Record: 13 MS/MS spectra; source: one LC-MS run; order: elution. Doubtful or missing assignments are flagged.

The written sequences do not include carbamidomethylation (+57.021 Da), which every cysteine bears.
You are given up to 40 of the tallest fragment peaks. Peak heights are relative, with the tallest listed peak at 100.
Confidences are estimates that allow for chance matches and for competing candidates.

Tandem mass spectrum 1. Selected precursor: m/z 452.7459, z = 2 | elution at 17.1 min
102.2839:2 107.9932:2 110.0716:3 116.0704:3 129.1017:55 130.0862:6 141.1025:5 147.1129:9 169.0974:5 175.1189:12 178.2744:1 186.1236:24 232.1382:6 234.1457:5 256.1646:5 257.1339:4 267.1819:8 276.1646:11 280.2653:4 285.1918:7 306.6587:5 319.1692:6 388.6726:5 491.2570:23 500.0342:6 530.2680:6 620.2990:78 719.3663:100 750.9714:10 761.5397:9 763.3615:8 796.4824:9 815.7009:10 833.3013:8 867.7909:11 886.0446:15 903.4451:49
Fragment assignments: 175.1189 is y1 | 276.1646 is y2 | 491.2570 is y4 | 620.2990 is y5 | 719.3663 is y6 | 186.1236 is b2 | 285.1918 is b3 | 169.0974 is b2-17 | 267.1819 is b3-18
Leading candidate: GKVESQTR, 90%
Share of listed intensity explained: 50%
Observed mass: 903.477 Da
Residues the ladder does not order: G1-K2, S5-Q6

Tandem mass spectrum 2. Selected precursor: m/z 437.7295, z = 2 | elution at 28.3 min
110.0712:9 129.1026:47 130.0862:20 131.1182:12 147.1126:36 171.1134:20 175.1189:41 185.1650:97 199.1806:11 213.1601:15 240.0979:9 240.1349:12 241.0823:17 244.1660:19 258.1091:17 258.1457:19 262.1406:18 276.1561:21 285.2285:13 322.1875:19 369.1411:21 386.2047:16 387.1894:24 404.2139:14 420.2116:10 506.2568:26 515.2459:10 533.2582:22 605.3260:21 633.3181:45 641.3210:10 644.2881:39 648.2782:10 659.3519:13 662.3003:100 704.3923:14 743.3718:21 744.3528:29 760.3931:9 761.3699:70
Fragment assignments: 147.1126 is y1 | 276.1561 is y2 | 404.2139 is y3 | 533.2582 is y4 | 662.3003 is y5 | 761.3699 is y6 | 213.1601 is b2 | 129.1026 is y1-18 | 130.0862 is y1-17 | 258.1457 is y2-18 | 386.2047 is y3-18 | 387.1894 is y3-17 | 515.2459 is y4-18 | 644.2881 is y5-18 | 185.1650 is a2 | 240.0979 is int EQ-18 | 258.1091 is int EQ
Leading candidate: LVEEQEK, 98%
Share of listed intensity explained: 58%
Observed mass: 873.444 Da
Residues the ladder does not order: none

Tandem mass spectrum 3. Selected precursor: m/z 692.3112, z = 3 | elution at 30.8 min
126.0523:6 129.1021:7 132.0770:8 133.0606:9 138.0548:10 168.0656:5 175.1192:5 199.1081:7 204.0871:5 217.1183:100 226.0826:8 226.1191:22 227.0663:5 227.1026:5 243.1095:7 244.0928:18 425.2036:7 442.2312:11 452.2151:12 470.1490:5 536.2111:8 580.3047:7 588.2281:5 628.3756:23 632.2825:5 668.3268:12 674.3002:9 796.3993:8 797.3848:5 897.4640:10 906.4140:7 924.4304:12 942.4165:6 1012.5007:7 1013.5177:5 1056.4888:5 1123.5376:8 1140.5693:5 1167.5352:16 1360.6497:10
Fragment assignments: -
Leading candidate: not identified
Observed mass: 2073.912 Da

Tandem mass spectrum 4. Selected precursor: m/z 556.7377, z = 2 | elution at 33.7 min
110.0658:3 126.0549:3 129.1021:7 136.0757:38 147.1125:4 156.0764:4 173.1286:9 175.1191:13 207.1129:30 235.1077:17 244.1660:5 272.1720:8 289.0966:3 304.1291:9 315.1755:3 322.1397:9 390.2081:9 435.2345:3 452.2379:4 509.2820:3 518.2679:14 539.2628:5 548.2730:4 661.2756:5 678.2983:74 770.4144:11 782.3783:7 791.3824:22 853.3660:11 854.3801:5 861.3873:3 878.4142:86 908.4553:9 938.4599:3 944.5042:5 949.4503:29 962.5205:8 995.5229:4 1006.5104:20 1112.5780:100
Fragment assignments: 175.1191 is y1 | 272.1720 is y2 | 435.2345 is y3 | 853.3660 is y7 | 136.0757 is imm. Y
Leading candidate: MQSSEDYPR, 50%
Observed mass: 1111.461 Da
Further peaks fit a co-eluting peptide: YASICQSQR (2+), giving 235.1077 is b2 | 322.1397 is b3 | 390.2081 is y3 | 518.2679 is y4 | 678.2983 is y5 | 791.3824 is y6 | 878.4142 is y7 | 949.4503 is y8

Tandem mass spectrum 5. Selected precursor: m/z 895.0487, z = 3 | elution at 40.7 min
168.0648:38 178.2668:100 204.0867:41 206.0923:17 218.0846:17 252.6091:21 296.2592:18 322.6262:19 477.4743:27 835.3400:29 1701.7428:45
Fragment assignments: -
Leading candidate: unidentified
Observed mass: 2682.124 Da

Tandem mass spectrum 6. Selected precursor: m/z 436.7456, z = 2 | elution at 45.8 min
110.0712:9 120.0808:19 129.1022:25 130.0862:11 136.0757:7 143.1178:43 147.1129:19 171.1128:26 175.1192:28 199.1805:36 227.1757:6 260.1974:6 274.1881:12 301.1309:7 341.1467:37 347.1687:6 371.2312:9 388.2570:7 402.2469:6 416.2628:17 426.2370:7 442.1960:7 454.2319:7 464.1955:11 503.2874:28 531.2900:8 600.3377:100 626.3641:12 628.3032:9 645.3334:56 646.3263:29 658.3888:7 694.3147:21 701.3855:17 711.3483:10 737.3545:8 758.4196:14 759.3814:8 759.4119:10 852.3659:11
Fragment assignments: 147.1129 is y1 | 260.1974 is y2 | 388.2570 is y3 | 503.2874 is y4 | 600.3377 is y5 | 701.3855 is y6 | 171.1128 is b2 | 129.1022 is y1-18 | 130.0862 is y1-17 | 371.2312 is y3-17 | 143.1178 is a2 | 341.1467 is int PDQ | 442.1960 is int TPDQ | 454.2319 is int PDQI
Leading candidate: GLTPDQIK at M+1, 90%
Share of listed intensity explained: 48%
Observed mass: 871.477 Da (M+1 peak)
Residues the ladder does not order: G1-L2

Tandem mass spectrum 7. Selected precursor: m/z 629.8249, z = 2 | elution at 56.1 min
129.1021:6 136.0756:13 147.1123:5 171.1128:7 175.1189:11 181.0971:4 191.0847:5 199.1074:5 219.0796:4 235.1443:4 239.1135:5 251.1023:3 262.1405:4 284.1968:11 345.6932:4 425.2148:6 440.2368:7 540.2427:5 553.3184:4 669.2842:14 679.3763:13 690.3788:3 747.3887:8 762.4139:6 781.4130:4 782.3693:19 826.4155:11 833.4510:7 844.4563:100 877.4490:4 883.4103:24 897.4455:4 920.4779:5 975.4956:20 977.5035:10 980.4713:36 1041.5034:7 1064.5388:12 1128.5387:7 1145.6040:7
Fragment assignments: -
Leading candidate: not identified
Observed mass: 1257.635 Da
Seems to contain ions of: IGIMPGHIHQR (2+), giving 171.1128 is b2 | 175.1189 is y1 | 284.1968 is b3 | 440.2368 is y3 | 553.3184 is y4 | 690.3788 is y5 | 844.4563 is y7 | 975.4956 is y8 | 1145.6040 is y10

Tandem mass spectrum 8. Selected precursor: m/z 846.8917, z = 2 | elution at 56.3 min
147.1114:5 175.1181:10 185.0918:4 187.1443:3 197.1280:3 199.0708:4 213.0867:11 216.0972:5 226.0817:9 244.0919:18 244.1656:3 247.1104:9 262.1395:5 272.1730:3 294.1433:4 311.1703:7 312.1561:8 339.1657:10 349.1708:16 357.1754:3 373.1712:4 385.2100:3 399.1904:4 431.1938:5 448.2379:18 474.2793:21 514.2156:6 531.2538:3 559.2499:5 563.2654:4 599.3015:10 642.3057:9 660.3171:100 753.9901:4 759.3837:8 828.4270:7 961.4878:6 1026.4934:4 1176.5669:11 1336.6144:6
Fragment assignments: -
Leading candidate: unidentified
Observed mass: 1691.769 Da

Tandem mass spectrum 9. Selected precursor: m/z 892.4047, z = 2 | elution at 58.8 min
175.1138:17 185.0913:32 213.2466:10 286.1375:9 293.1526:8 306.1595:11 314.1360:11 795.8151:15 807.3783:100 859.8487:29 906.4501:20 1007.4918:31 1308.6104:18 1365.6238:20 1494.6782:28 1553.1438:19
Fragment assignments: -
Leading candidate: no confident match
Observed mass: 1782.795 Da

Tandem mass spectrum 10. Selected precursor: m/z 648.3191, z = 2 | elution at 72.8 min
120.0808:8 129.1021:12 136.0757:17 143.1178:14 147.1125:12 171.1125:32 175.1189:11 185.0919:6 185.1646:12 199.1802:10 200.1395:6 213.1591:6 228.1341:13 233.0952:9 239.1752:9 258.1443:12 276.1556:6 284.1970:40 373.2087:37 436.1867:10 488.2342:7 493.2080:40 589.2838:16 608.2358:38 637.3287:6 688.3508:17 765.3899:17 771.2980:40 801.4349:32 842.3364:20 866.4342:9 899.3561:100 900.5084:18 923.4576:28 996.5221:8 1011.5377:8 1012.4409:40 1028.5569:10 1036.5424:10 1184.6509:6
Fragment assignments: 147.1125 is y1 | 1012.4409 is y8 | 171.1125 is b2 | 284.1970 is b3 | 129.1021 is y1-18 | 143.1178 is a2 | 120.0808 is imm. F
Leading candidate: GLIDENTQMFK, 40%
Observed mass: 1294.624 Da

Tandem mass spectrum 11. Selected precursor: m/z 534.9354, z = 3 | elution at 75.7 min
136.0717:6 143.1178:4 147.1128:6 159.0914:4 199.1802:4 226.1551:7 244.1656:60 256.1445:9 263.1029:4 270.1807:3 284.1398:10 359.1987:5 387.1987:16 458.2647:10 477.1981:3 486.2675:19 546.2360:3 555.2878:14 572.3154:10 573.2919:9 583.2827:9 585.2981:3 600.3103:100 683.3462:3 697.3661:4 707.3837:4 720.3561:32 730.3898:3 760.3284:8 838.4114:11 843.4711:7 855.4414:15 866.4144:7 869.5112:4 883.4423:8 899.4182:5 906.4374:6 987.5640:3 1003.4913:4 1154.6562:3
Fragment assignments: -
Leading candidate: unidentified
Observed mass: 1601.784 Da

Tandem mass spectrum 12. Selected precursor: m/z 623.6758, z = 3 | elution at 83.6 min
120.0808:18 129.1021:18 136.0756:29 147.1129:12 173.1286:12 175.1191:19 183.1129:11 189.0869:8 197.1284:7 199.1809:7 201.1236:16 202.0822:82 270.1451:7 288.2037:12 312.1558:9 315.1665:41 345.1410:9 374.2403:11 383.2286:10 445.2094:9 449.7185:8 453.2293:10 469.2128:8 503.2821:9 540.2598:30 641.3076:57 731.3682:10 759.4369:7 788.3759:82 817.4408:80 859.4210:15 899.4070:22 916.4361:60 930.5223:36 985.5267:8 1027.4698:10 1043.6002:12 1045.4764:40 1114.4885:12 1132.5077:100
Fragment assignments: -
Leading candidate: unidentified
Observed mass: 1868.006 Da
Seems to contain ions of: SNLISNLENLK (2+), giving 147.1129 is y1 | 202.0822 is b2 | 315.1665 is b3 | 374.2403 is y3 | 503.2821 is y4 | 817.4408 is y7 | 930.5223 is y8

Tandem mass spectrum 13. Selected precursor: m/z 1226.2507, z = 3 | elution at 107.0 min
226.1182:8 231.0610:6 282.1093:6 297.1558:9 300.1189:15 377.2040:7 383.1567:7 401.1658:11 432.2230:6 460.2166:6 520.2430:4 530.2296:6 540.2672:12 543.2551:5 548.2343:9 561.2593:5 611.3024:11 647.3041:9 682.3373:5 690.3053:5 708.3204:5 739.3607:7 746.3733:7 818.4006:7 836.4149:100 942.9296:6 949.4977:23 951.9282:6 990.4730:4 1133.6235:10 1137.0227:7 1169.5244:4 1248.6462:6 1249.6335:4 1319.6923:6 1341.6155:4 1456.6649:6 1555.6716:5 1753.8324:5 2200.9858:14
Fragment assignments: -
Leading candidate: no peptide assigned
Observed mass: 3675.730 Da
Seems to contain ions of: DDLPSDTFVVYQGHHGDFGASIADAILPGAAYTEK (3+), giving 231.0610 is b2 | 377.2040 is y3 | 540.2672 is y4 | 611.3024 is y5 | 682.3373 is y6 | 739.3607 is y7 | 836.4149 is y8 | 949.4977 is y9 | 1133.6235 is y11 | 1248.6462 is y12 | 1319.6923 is y13

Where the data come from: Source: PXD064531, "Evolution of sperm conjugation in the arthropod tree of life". Recorded for this sample: organism: Cuerna striata; material: spermatostyles (pooled from several males); extract: SDS-PAGE gel slice, in-gel tryptic digest; fraction: gel slice 2. enzyme=trypsin. MS instrument: Orbitrap Fusion Lumos.